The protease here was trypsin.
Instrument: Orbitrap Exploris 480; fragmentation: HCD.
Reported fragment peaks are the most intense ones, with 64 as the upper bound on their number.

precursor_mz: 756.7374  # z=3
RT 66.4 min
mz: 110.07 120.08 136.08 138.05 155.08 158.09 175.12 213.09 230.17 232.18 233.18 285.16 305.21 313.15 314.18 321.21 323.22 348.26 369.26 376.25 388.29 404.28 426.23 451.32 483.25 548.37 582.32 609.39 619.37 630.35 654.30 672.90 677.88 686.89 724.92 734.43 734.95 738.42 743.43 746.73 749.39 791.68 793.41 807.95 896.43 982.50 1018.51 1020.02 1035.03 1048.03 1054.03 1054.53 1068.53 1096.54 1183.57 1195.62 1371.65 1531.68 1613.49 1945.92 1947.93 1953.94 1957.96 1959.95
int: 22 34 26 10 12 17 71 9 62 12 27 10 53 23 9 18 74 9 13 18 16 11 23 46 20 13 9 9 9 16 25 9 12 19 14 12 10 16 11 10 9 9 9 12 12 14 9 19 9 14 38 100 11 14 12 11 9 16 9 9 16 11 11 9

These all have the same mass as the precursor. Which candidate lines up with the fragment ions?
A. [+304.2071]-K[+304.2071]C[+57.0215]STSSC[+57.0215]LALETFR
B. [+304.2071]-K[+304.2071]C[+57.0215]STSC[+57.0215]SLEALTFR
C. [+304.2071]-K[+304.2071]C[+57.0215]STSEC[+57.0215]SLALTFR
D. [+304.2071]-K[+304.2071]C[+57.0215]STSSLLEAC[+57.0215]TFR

D = [+304.2071]-K[+304.2071]C[+57.0215]STSSLLEAC[+57.0215]TFR.

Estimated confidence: almost certain
Fragment annotation: y1 at 175.12, y5 at 654.30, y7 at 896.43, y9 at 1096.54, y10 at 1183.57, y12 at 1371.65, y13 at 1531.68, b1^2 at 369.26, b6^2 at 630.35, b7^2 at 686.89, b8^2 at 743.43, b9^2 at 807.95, y1-17 at 158.09, b7-18^2 at 677.88, imm F at 120.08, tag ion at 305.21